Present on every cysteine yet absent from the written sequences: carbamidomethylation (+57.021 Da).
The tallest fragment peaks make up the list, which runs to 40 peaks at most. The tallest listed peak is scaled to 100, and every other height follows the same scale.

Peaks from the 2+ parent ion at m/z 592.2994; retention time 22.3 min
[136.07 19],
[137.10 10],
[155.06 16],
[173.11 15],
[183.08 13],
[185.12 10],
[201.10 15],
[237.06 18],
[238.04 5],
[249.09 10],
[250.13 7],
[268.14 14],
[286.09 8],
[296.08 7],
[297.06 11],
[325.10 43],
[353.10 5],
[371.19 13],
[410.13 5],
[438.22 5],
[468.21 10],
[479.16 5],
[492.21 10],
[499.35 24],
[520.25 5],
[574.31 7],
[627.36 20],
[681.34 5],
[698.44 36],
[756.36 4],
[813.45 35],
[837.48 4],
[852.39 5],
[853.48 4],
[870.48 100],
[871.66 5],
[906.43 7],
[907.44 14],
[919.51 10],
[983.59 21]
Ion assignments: 185.12 y1+; 499.35 y4+; 627.36 y5+; 698.44 y6+; 813.45 y7+; 870.48 y8+; 983.59 y9+; 492.21 y9++; 201.10 b2+; 681.34 y6-NH3+; 852.39 y8-H2O+; 183.08 b2-H2O+; 296.08 b3-H2O+; 468.21 b5-H2O+; 173.11 a2+; 286.09 a3+; 371.19 b4+ or y3+; 871.66 y8+ 13C
Top hit: EALGDAQQSVR[+10.0083], probability 99%
Mods: a heavy SILAC label on R11; Formula: C41[13C]6H80N12[15N]4O19; Calculated mass: 1182.5868 Da; Error: -2.2 ppm; Share of listed intensity explained: 60%; Bonds covered: 7 of 10; Protein: DnaJ homolog subfamily C member 7 (DNAJC7, Q99615); Protein positions: 80-90; Taxon: Homo sapiens

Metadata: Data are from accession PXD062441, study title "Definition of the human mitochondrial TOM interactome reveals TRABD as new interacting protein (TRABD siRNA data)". Species of origin: Homo sapiens. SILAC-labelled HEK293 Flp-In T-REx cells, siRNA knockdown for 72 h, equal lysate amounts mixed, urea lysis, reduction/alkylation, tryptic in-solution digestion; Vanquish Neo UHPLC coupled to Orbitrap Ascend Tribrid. Recorded for this sample: strain: HEK293 Flp-In T-REx; material: whole cell lysate; medium: SILAC DMEM high glucose with 10% dialyzed FBS; time: 72 h after siRNA transfection; silac mix: TRABD siRNA versus non-targeting siRNA. Protein digestion was performed with trypsin. Instrument: Orbitrap Ascend; fragmentation: HCD. Fragments were measured at unit resolution, so match them within 0.5 m/z.